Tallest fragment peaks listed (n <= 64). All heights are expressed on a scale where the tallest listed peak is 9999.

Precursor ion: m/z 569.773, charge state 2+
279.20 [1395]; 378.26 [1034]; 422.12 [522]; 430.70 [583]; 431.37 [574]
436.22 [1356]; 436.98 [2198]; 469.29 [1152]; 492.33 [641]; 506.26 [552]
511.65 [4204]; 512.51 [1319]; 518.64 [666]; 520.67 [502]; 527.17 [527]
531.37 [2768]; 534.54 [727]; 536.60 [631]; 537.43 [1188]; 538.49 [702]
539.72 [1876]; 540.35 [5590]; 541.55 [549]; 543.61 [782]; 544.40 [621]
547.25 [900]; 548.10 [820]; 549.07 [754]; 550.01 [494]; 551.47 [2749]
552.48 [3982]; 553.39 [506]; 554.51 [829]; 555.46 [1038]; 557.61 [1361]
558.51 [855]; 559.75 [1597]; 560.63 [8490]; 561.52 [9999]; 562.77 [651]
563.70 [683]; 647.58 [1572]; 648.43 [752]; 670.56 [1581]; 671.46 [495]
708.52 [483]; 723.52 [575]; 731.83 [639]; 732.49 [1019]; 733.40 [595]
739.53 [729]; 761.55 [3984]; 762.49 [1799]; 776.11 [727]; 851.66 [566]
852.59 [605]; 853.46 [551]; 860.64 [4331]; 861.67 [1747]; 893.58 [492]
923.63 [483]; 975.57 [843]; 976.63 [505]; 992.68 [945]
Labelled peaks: 431.37 = y4 | 647.58 = y6 | 761.55 = y7 | 860.64 = y8 | 279.20 = b2 | 378.26 = b3 | 492.33 = b4 | 708.52 = b6 | 893.58 = b8 | 992.68 = b9 | 975.57 = y9 or b9-17 | 648.43 = y6 M+1 | 762.49 = y7 M+1 | 861.67 = y8 M+1
Candidate sequences:
* YDVNSENAVK: 0.99
Mods: none; Elemental formula: C48H75N13O19; Bond coverage: 6 of 9; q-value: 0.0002; Source protein: Dienelactone hydrolase domain-containing protein (SELMODRAFT_179981, D8SIF5); Location: 210-219; Species: Selaginella moellendorffii; Observed mass: 1137.531 Da; Residues whose order the peaks leave open: Y1-D2, S5-E6, N7-A8

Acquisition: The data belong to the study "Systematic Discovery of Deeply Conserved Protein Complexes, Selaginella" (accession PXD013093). Sample species: Selaginella moellendorffii. Experimental condition: run type: fraction series; material: green tissue; extract: native protein extract, size exclusion chromatography; fraction: SEC fraction 05. The protein sample was treated with trypsin for digestion. The experiment used Orbitrap Fusion Lumos as its mass spectrometer. Fragments were measured at unit resolution, so match them within 0.5 m/z.